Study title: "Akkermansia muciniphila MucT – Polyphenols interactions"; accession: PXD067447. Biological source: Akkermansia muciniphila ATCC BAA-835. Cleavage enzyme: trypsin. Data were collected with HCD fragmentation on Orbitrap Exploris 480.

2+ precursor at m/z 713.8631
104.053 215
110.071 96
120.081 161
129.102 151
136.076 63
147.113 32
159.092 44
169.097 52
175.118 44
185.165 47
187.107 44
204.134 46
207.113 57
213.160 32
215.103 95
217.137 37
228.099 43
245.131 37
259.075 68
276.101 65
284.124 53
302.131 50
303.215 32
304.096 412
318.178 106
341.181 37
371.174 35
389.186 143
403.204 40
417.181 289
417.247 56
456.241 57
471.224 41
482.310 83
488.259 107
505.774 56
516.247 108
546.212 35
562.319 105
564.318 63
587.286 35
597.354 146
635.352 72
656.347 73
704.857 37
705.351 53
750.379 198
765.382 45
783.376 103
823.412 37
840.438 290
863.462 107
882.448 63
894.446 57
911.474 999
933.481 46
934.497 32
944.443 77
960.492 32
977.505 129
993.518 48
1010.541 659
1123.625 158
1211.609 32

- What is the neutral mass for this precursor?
  With 1.00728 as the proton mass, (m/z − 1.00728) × 2 = 1425.712 Da.

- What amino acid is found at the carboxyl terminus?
  Residue: lysine (K).

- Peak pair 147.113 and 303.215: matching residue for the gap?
  The match is arginine (R): gap 156.102, residue mass 156.101.

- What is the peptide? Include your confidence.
  N[Deamidated]GMLVAQDFFRK (prob. 99%)

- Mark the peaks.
  104.05,imm. M
120.08,imm. F
129.10,y1-H2O
147.11,y1
185.17,internal LV-CO
213.16,internal LV
217.14,internal ML-CO
245.13,internal ML
276.10,a3
303.22,y2
304.10,b3
389.19,a4
417.18,b4
456.24,y7^2+
505.77,y8^2+
516.25,b5
562.32,y9^2+
587.29,b6
597.35,y4
656.35,y11^2+
704.86,precursor-H2O^2+
705.35,precursor-NH3^2+
823.41,y6-NH3
840.44,y6
894.45,y7-NH3
911.47,y7
993.52,y8-NH3
1010.54,y8
1123.63,y9

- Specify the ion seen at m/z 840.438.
  m/z 840.438 is assigned as y6, that is, the last 6 residues (QDFFRK), charge 1+.

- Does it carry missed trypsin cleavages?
  Missed after R11; count 1.